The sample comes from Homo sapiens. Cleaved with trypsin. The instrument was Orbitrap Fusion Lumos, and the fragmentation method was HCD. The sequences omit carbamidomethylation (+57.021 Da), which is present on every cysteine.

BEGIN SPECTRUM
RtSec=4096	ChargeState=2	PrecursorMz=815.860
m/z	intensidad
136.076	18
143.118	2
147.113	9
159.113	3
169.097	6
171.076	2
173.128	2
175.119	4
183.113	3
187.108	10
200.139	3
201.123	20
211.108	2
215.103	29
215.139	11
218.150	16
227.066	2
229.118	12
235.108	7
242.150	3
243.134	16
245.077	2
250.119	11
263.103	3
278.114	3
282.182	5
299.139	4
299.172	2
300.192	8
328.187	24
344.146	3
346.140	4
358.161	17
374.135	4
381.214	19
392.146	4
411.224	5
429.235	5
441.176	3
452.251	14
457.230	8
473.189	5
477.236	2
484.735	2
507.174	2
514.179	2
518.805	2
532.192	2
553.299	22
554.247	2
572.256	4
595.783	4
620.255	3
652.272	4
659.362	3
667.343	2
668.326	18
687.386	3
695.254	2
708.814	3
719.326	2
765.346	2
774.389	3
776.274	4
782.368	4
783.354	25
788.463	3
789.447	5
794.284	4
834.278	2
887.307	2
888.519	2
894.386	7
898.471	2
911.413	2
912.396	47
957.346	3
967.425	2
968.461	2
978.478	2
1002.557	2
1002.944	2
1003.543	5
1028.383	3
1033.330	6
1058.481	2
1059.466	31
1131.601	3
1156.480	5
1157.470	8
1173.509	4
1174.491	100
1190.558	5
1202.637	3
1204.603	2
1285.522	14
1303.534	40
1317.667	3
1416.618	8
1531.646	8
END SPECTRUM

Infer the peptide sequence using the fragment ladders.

Precursor (2+) at m/z 815.860: neutral mass 1629.705 Da.

Take water plus a proton (19.018) as the start and read the y series from the C-terminus:
y1 147.113: +128.095 = K
y2 218.150: +71.037 = A
y3 381.214: +163.064 = Y
y4 452.251: +71.037 = A
y5 553.299: +101.048 = T
y6 668.326: +115.027 = possibly D
y7 783.354: +115.028 = possibly D
y8 912.396: +129.042 = E
y9 1059.466: +147.070 = F
y10 1174.491: +115.025 = D
y11 1303.534: +129.043 = E
y12 1416.618: +113.084 = L/I
y13 1531.646: +115.028 = D
The whole peptide (MH+) lies 99.07 above the last y ion, matching V

b ions, from the N-terminus, starting at a proton (1.007):
b2 215.103: +214.096 = maybe D + V; order not shown
b3 328.187: +113.084 = L/I
b4 457.230: +129.043 = E
b5 572.256: +115.026 = D
b6 719.326: +147.070 = F

Sequence with mass gaps: VDLEDFE<gap 115.028><gap 115.027>TAYAK. Mass does not tell L from I, so L stands for either.

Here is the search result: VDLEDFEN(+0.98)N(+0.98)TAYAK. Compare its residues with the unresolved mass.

The gap of 115.028 is N(+0.98), calculated 115.027.
The gap of 115.027 is N(+0.98), calculated 115.027.
Calculated mass 1629.705 Da; observed 1629.705 Da.

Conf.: 98%
Interpreted peaks: y10 (1174.491) | y8 (912.396) | y11 (1303.534) | y9 (1059.466) | b2 (215.103) | y7 (783.354) | b3 (328.187) | y5 (553.299) | y2-NH3 (201.123) | y3 (381.214) | y6 (668.326) | immonium Y (136.076) | internal-DLE (358.161) | internal-LE (243.134) | y2 (218.150) | y11-H2O (1285.522) | y4 (452.251) | internal-DL (229.118) | internal-LE-CO (215.139) | a2 (187.108) | y1 (147.113) | y13 (1531.646) | b4 (457.230) | a3 (300.192) | y10-NH3 (1157.470) | y12 (1416.618) | y8-H2O (894.386) | internal-AY (235.108) | internal-DLED (473.189) | a4 (429.235) | y10-H2O (1156.480) | internal-EDF (392.146) | b5 (572.256) | internal-EDF-H2O (374.135) | y11^2 (652.272) | y12^2 (708.814) | y2-H2O (200.139) | internal-DF (263.103) | internal-ED (245.077) | b6 (719.326) | y7-H2O (765.346) | internal-DFEN(+0.98) (507.174) | internal-ED-H2O (227.066) | b5-H2O (554.247)